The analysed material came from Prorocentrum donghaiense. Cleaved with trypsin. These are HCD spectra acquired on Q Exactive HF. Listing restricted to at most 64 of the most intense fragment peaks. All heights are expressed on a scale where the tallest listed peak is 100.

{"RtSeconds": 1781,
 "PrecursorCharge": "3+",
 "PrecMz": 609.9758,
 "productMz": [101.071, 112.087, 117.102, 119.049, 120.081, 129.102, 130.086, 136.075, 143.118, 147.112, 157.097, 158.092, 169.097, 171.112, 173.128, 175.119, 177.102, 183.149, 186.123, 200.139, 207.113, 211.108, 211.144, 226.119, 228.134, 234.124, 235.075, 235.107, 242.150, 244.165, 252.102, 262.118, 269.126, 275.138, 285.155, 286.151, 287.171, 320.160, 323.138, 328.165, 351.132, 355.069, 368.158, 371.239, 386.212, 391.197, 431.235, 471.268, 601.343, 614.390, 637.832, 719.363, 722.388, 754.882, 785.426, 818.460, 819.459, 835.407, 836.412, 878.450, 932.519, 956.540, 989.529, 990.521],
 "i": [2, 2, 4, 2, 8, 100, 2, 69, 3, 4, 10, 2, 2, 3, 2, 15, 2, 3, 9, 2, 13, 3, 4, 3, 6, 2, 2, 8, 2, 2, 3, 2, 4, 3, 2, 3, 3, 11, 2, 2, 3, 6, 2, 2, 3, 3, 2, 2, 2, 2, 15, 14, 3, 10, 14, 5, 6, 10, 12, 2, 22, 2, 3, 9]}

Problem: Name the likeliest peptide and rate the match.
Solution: GVYAYGFERPSAVQQR
Confidence: 99%
Also possible: none

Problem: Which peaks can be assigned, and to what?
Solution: y1 = 175.119, y3 = 431.235, y5 = 601.343, y7 = 785.426, y8++ = 471.268, y11++ = 637.832, y12++ = 719.363, y13++ = 754.882, y14++ = 836.412, b2 = 157.097, b3 = 320.160, b4 = 391.197, y1-NH3 = 158.092, y2-NH3 = 286.151, a2 = 129.102, internal-AV-CO = 143.118, internal-AV = 171.112, internal-VQ-CO = 200.139, internal-YA-CO = 207.113, internal-VQ = 228.134, internal-YA = 235.107, internal-YGF = 368.158, imm(Q) = 101.071, imm(R-NH3) = 112.087, imm(F) = 120.081, imm(Y) = 136.075